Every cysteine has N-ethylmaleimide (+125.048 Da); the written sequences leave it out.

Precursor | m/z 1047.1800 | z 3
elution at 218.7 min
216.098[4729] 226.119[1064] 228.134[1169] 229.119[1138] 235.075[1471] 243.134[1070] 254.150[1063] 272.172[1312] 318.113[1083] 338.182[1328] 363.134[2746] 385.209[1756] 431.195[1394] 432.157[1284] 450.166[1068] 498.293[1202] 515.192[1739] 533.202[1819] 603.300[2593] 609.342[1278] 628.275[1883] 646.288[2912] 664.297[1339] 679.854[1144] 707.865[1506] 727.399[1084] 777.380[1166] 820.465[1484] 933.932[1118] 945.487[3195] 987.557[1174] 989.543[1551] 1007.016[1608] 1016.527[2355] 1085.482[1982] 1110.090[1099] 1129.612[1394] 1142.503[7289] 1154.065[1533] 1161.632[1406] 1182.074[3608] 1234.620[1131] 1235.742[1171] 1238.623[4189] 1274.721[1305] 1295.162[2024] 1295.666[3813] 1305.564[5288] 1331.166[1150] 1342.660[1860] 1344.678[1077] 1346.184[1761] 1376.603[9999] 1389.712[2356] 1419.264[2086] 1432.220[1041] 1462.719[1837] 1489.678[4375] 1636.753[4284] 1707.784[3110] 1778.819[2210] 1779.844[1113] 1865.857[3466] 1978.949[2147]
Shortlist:
- SQM(ox)STIIGDVLLSAAFIAYGGYFDQHYR - near certain, 99%
PTMs: oxidation on M3
Elemental formula: C143H211N35O43S
Calculated mass: 3138.5121 Da
Precursor error: +1.9 ppm
Explained intensity: 62%
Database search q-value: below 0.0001
Protein: Dynein heavy chain, cytoplasmic (Dhc64C, P37276)
Position in protein: 3484-3511
Protein's organism: Drosophila melanogaster
Residues whose order the peaks leave open: S1-Q2, G8-L11, G21-D24, Q25-H26, Y27-R28
Fragment assignments: 216.098 (b2), 235.075 (M(ox)S internal), 338.182 (y2), 363.134 (b3), 385.209 (IGDV internal), 432.157 (b4-H2O), 450.166 (b4), 533.202 (b5-H2O), 603.300 (y4), 646.288 (b6-H2O), 664.297 (b6), 777.380 (b7), 1085.482 (y8), 1142.503 (y9), 1182.074 (y21²⁺), 1238.623 (y22²⁺), 1295.162 (y23²⁺), 1295.666 (y23²⁺+i), 1305.564 (y10), 1344.678 (b13-NH3), 1376.603 (y11), 1462.719 (y26²⁺), 1489.678 (y12), 1636.753 (y13), 1707.784 (y14), 1778.819 (y15), 1865.857 (y16), 1978.949 (y17)

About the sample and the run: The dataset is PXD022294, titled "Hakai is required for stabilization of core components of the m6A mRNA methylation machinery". Material from Drosophila melanogaster was analysed. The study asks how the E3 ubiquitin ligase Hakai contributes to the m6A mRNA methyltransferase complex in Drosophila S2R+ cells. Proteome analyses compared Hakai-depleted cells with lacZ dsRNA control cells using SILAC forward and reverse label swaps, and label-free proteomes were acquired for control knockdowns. Sample conditions: strain: S2R+; material: cells; genotype: control knockdown (lacZ dsRNA). Protease: trypsin. Instrument: Q Exactive Plus (fragmentation by HCD).